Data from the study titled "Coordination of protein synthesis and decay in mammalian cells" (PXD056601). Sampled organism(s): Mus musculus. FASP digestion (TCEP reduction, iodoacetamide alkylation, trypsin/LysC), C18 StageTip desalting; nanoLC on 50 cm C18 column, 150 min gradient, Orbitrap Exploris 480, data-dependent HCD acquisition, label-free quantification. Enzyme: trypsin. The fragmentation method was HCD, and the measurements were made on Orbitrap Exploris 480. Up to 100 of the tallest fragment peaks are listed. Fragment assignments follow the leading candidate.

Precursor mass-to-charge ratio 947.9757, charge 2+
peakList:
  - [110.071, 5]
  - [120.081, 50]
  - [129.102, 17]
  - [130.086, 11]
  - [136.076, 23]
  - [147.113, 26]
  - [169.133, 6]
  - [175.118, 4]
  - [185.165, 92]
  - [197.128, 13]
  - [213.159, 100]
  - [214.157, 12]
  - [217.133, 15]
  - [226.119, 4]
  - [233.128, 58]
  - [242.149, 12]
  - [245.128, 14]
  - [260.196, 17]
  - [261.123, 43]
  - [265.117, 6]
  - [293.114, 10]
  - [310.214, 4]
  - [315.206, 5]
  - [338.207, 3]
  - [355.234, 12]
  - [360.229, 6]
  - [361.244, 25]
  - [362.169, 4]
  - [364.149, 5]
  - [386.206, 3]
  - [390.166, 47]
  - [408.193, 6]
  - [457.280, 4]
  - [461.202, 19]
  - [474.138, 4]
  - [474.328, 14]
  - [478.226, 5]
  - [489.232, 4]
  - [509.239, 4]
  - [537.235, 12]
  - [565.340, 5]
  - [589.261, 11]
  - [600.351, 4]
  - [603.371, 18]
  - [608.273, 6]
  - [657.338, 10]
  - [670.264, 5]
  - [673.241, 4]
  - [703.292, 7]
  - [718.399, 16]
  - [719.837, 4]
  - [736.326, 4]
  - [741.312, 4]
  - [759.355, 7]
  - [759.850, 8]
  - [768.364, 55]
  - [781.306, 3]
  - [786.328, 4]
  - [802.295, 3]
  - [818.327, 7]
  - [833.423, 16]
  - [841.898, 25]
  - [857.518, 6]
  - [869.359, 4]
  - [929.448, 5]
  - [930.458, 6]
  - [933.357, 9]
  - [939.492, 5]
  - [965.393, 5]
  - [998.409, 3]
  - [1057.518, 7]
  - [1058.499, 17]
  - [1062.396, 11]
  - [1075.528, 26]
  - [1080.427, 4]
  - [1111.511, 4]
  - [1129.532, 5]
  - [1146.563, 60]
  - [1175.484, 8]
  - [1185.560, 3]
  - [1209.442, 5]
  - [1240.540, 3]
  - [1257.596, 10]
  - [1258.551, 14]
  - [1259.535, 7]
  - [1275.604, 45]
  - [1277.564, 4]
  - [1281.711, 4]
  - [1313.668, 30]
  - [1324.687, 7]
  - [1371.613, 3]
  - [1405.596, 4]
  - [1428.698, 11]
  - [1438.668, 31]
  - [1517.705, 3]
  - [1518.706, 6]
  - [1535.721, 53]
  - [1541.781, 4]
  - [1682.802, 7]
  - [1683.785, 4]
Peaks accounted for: y1 +K = 147.113, y2 +I = 260.196, y3 +T = 361.244, y4 +L = 474.328, y5 +E = 603.371, y6 +D = 718.399, y7 +D = 833.423, y9 +QN = 1075.528, y10 +A = 1146.563, y11 +E = 1275.604, y12 +Y = 1438.668, y12++ = 719.837, y13 +P = 1535.721, y13++ = 768.364, y14 +F = 1682.802, y14++ = 841.898, b2 +VI = 213.159, b3 +F = 360.229, b4 +P = 457.280, y1-H2O = 129.102, y1-NH3 = 130.086, y8-H2O = 929.448, y9-H2O = 1057.518, y9-NH3 = 1058.499, y10-NH3 = 1129.532, y11-H2O = 1257.596, y13-NH3 = 1518.706, y13-H2O++ = 759.355, y13-NH3++ = 759.850, a2 = 185.165, int(FP-CO) = 217.133, int(PY-CO) = 233.128, int(FP) = 245.128, int(PY) = 261.123, int(YE-CO) = 265.117, int(YE) = 293.114, int(YEA) = 364.149, int(PYE) = 390.166, int(FPY) = 408.193, int(PYEA) = 461.202, int(FPYE) = 537.235, int(PYEAQ) = 589.261, imm F = 120.081, imm Y = 136.076
Top candidate: VIFPYEAQNDDELTIK [99%]
PTMs: none | Chemical formula: C86H131N19O29 | Monoisotopic mass: 1893.9360 Da | Matched intensity: 75% | Backbone bonds with an ion: 13 of 15 | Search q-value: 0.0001 | Stretches of unproven order: V1-I2, Q8-N9